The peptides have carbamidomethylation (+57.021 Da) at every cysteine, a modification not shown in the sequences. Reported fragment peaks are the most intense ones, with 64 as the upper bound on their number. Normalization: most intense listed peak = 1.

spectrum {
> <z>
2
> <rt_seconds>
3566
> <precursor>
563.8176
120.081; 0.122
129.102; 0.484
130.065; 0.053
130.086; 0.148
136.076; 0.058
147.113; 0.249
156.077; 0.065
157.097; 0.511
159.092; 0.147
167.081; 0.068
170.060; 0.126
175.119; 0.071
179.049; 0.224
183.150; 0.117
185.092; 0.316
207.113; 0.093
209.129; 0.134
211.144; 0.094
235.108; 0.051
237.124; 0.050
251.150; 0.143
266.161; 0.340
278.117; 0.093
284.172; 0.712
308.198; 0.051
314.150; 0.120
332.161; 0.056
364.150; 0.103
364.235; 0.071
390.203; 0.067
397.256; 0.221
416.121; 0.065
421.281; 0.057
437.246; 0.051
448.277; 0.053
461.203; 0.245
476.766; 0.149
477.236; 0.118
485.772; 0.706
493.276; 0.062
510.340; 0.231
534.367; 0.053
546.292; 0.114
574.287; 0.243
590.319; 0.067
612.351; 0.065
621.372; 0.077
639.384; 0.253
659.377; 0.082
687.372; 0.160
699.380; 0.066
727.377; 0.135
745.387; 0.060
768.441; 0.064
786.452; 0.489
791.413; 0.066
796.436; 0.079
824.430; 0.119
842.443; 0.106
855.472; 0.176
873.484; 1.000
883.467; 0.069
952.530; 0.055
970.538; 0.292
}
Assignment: (carb)-LPSFELLHK, 99%
Modifications: carbamylation on the N-terminus
Precursor mass error: +2.1 ppm
Intensity explained: 76%
Bond coverage: 8 of 8
From protein: DNA damage-binding protein 1 (DDB1, Q16531)
Protein positions: 571-579
Neutral mass: 1125.621 Da
Ion assignments: [(147.113, "y(1)"), (284.172, "y(2)"), (397.256, "y(3)"), (510.340, "y(4)"), (639.384, "y(5)"), (786.452, "y(6)"), (873.484, "y(7)"), (437.246, "y(7)(2+)"), (970.538, "y(8)"), (485.772, "y(8)(2+)"), (157.097, "b(1)"), (130.086, "y(1)-17"), (266.161, "y(2)-18"), (621.372, "y(5)-18"), (768.441, "y(6)-18"), (855.472, "y(7)-18"), (952.530, "y(8)-18"), (476.766, "y(8)-18(2+)"), (129.102, "a(1)"), (167.081, "int PS-18"), (185.092, "int PS"), (207.113, "int SF-28"), (235.108, "int SF"), (251.150, "int LH"), (314.150, "int PSF-18"), (332.161, "int PSF"), (364.150, "int SFE"), (364.235, "int LLH"), (390.203, "int FEL"), (461.203, "int PSFE"), (477.236, "int SFEL"), (493.276, "int ELLH"), (574.287, "int PSFEL"), (687.372, "int PSFELL"), (120.081, "immonium F")]

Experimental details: Derived from Homo sapiens. Sample details: clinical group: histologically normal; time: adult; material: monocytes; extract: basic reversed-phase peptide fractionation; method: basic reversed-phase fractionation, LTQ Orbitrap Elite; fraction: 04. Cleavage enzyme: trypsin. Ion dissociation was performed by HCD.